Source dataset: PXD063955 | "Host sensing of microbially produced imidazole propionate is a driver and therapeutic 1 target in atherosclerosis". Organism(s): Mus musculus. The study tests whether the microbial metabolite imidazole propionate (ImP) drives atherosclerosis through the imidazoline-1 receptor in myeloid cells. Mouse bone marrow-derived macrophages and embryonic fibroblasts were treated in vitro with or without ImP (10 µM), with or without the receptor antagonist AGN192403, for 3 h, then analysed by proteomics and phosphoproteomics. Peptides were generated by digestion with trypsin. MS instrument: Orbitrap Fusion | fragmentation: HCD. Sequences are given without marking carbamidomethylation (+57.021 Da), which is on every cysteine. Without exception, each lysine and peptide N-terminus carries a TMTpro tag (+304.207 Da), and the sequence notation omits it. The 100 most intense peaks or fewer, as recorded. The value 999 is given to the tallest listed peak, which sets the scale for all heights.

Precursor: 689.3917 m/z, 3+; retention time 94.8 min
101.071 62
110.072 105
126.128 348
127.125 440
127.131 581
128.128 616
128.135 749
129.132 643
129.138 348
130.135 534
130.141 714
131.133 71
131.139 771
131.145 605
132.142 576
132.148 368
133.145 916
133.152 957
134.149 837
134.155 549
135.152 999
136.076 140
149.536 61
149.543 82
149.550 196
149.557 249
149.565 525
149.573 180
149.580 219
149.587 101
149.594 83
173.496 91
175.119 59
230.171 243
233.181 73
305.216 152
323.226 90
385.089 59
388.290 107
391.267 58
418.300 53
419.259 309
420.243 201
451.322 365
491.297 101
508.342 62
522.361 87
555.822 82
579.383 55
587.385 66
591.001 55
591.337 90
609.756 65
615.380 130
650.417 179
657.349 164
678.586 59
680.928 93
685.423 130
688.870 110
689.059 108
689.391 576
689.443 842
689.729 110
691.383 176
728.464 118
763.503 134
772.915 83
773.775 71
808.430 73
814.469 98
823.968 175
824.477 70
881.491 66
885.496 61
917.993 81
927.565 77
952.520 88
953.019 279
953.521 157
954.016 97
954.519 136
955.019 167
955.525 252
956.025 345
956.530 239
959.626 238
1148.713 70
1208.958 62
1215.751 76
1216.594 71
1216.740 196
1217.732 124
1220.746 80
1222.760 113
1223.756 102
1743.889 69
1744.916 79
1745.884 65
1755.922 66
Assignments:
y1 451.322
y2 522.361
y3 685.423
y4 814.469
y5 885.496
y9^2 823.968
b1 420.243
b3^2 491.297
b4^2 555.822
b5^2 591.337
b7^2 691.383
b8^2 772.915
b9^2 808.430
prec^3 689.391
imm(Y) 136.076
cleaved tag 305.216
reporter ion 126.128
reporter ion 127.125
reporter ion 127.131
reporter ion 128.128
reporter ion 128.135
reporter ion 129.132
reporter ion 129.138
reporter ion 130.135
reporter ion 130.141
reporter ion 131.133
reporter ion 131.139
reporter ion 131.145
reporter ion 132.142
reporter ion 132.148
reporter ion 133.145
reporter ion 133.152
reporter ion 134.149
reporter ion 134.155
reporter ion 135.152
prec^3 13C 689.729
y9^2 13C 824.477
Proposed peptide: N[Deamidated]KEEAAEYAK
Probability correct: 99%
PTMs: deamidation on N1 | Chemical formula: C73[13C]21H151N15[15N]6O29 | Calculated mass: 2065.1513 Da | Matched intensity: 62% | Bonds covered: 8 of 9 | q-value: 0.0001 | From protein: Small ribosomal subunit protein eS6 (Rps6, P62754) | Taxon: Mus musculus